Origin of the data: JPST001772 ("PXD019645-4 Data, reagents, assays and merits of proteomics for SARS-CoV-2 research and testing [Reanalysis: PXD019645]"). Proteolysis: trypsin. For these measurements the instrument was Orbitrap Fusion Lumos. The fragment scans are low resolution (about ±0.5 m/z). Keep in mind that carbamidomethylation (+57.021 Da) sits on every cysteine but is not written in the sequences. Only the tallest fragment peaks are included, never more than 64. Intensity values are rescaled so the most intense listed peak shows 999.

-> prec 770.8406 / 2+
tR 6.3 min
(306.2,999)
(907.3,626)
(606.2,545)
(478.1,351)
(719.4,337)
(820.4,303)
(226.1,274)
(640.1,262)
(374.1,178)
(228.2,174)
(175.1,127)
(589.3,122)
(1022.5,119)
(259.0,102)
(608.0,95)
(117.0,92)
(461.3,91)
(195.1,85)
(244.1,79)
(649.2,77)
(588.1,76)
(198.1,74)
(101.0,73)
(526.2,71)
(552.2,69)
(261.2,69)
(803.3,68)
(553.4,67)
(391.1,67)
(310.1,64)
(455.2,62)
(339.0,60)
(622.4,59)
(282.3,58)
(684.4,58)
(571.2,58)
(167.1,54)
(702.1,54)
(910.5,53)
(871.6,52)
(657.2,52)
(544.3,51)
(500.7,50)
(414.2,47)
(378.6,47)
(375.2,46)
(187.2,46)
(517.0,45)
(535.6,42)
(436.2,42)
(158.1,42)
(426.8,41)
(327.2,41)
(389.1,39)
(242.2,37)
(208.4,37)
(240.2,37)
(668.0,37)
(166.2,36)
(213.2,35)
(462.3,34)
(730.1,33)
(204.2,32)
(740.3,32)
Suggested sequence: GSVQM[Oxidation]DSTLQGDMR [99%]
Molecular formula: C59H101N19O25S2 | Precursor error: +0.6 ppm | Explained intensity: 56% | Residues whose order the peaks leave open: G1-V3, Q4-M5, G11-D12
Matched peaks: a2 117.0, y1-NH3 158.1, y1 175.1, b3-H2O 226.1, b3 244.1, y2 306.2, y4 478.1, y5-NH3 589.3, y5 606.2, y6 719.4, y7-NH3 803.3, y7 820.4, y8 907.3, y9 1022.5